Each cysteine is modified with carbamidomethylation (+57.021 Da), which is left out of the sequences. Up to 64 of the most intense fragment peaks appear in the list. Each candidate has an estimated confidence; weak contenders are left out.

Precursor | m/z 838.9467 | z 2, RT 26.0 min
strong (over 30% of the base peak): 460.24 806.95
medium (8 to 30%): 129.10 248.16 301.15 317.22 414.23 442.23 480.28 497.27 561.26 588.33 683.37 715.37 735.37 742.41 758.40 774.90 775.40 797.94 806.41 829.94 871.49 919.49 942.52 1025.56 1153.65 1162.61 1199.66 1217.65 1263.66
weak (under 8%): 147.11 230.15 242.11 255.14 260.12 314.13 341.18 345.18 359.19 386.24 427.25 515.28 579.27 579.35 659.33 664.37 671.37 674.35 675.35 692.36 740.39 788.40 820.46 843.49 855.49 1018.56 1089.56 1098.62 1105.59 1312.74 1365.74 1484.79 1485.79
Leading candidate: KGDLTGSVLAM[+15.9949]KPDTK
Confidence: secure
Modifications: oxidation on M11 | Chemical formula: C71H125N19O25S | Calculated mass: 1675.8815 Da | Error: -1.6 ppm | Explained intensity: 82% | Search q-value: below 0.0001
Identified fragments:
  147.11 y1+
  248.16 y2+
  460.24 y4+
  588.33 y5+
  735.37 y6+
  806.41 y7+
  919.49 y8+
  1018.56 y9+
  1105.59 y10+
  1162.61 y11+
  1263.66 y12+
  774.90 y15++
  301.15 b3+
  414.23 b4+
  515.28 b5+
  659.33 b7+
  758.40 b8+
  871.49 b9+
  942.52 b10+
  1089.56 b11+
  1217.65 b12+
  715.37 b14++
  129.10 y1-H2O+
  230.15 y2-H2O+
  345.18 y3-H2O+
  442.23 y4-H2O+
  671.37 y6-CH4SO+
  742.41 y7-CH4SO+
  788.40 y7-H2O+
  855.49 y8-CH4SO+
  1098.62 y11-CH4SO+
  1199.66 y12-CH4SO+
  1312.74 y13-CH4SO+
  1484.79 y15-CH4SO+
  497.27 b5-H2O+
  740.39 b8-H2O+
  1025.56 b11-CH4SO+
  1153.65 b12-CH4SO+
  1365.74 b14-CH4SO+
  386.24 a4+
  843.49 a9+
  806.95 prec-CH4SO++
  829.94 prec-H2O++
  314.13 int PDT
  341.18 int KPD
  359.19 int LTGS
  775.40 y15++ isotope
  1485.79 y15-CH4SO+ isotope

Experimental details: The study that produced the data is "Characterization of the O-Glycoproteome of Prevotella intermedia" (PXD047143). Origin (species): Prevotella intermedia ATCC 25611 = DSM 20706. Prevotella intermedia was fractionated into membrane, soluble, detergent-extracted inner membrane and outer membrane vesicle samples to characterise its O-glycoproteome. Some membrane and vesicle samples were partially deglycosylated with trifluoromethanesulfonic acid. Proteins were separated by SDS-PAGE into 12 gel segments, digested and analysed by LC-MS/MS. Sample details: strain: ATCC 25611. Proteins were digested with trypsin. Acquisition instrument: Orbitrap Fusion Lumos.